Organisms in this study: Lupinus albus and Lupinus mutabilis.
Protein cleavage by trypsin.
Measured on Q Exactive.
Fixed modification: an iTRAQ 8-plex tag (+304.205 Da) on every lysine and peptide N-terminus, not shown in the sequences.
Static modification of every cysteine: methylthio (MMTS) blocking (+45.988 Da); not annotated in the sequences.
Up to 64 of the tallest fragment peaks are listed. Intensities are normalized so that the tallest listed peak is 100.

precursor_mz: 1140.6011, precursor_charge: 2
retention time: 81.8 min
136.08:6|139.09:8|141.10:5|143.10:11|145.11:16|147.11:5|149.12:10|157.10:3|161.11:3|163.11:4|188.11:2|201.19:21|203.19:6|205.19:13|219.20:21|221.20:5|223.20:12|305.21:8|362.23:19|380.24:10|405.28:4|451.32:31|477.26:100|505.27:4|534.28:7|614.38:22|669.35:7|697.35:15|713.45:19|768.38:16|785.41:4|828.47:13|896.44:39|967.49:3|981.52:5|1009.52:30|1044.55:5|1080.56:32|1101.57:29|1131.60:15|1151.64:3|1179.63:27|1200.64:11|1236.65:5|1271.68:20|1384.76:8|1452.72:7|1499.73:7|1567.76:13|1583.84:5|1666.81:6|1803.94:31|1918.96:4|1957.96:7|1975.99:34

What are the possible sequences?
GN(+0.98)GYAQIAVGTDDVYK 99%

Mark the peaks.
y1 at 451.32 | y2 at 614.38 | y3 at 713.45 | y4 at 828.47 | y6 at 1044.55 | y7 at 1101.57 | y8 at 1200.64 | y9 at 1271.68 | y10 at 1384.76 | y14 at 1803.94 | y15 at 1918.96 | b1 at 362.23 | b2 at 477.26 | b3 at 534.28 | b4 at 697.35 | b5 at 768.38 | b6 at 896.44 | b7 at 1009.52 | b8 at 1080.56 | b9 at 1179.63 | b10 at 1236.65 | b12 at 1452.72 | b13 at 1567.76 | b14 at 1666.81 | a4 at 669.35 | a9 at 1151.64 | p-H2O++ at 1131.60 | Y immonium at 136.08 | whole tag at 305.21

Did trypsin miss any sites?
None were missed.

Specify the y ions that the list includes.
y1, y2, y3, y4, y6, y7, y8, y9, y10, y14 and y15.

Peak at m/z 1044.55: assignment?
The m/z 1044.55 peak is y6, meaning the last 6 residues (TDDVYK), charge 1+.

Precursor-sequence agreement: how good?
The error is -0.8 ppm, given a calculated m/z of 1140.6020.